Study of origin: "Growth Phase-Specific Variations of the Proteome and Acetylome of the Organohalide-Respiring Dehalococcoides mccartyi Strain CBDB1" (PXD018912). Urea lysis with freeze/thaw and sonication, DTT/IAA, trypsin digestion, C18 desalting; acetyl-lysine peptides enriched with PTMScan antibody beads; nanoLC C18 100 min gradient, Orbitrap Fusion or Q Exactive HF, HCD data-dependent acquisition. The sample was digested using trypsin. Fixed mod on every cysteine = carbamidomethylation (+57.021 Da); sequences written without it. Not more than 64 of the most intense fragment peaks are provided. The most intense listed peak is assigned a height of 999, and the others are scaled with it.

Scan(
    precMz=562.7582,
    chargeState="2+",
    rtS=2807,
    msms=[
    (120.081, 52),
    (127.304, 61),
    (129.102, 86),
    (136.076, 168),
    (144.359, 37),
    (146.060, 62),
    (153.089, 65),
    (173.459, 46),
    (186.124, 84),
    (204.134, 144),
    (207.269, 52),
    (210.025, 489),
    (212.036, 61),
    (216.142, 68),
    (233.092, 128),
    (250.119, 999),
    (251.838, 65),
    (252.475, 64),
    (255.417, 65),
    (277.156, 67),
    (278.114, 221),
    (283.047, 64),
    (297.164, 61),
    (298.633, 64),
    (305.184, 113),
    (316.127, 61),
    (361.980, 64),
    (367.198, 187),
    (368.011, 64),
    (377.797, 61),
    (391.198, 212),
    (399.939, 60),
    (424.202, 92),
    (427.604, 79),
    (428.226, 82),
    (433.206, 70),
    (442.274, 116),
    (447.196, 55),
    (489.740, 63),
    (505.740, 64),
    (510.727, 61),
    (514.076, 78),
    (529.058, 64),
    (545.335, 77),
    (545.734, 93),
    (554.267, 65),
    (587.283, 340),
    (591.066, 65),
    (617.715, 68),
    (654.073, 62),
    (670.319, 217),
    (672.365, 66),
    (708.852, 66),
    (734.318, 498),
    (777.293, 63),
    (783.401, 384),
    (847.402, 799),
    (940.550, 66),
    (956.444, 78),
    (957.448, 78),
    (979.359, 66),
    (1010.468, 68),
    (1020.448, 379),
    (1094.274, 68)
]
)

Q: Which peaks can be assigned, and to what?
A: 204.134 y2, 367.198 y3, 587.283 y5, 734.318 y6, 847.402 y7, 424.202 y7(2+), 1010.468 y8, 505.740 y8(2+), 278.114 b2, 391.198 b3, 129.102 y1-H2O, 186.124 y2-H2O, 670.319 y6-CH4SO, 783.401 y7-CH4SO, 250.119 a2, 277.156 YL internal, 136.076 immonium Y

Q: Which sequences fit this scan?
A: {"NYLM[Oxidation]GYYGK": "99%"}

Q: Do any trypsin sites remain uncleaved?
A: Zero.

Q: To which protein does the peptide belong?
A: Oxaloacetate decarboxylase, alpha subunit (oadA, A0A916P3C2), residues 367 to 375.

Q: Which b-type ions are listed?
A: b2 and b3.

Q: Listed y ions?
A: y2, y3, y5, y6, y7 and y8.